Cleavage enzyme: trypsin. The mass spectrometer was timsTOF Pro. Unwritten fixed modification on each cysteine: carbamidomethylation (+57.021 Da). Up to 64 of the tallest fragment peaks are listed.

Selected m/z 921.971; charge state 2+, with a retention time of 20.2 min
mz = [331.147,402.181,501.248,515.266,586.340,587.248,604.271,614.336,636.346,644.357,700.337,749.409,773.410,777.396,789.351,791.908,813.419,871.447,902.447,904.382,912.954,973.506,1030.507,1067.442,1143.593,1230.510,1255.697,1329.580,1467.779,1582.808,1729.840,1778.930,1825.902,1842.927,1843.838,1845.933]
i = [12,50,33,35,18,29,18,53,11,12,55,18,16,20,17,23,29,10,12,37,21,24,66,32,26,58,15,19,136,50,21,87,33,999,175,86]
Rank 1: IM(ox)DPNIIGAEHYNIAR - 99%
Formula: C80H127N23O25S
Cleavages seen: 9 of 15
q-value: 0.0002
Residues whose order the peaks leave open: P4-N5, G8-A9, Y12-R16
Fragment assignments: b5 at 587.25 | y5 at 636.35 | b6 at 700.34 | y6 at 773.41 | y14 2+ at 791.91 | b7 at 813.42 | y7 at 902.45 | precursor-H2O 2+ at 912.95 | y9 at 1030.51 | y10 at 1143.59 | y13 at 1467.78 | y14 at 1582.81 | y15 at 1729.84 | precursor at 1842.93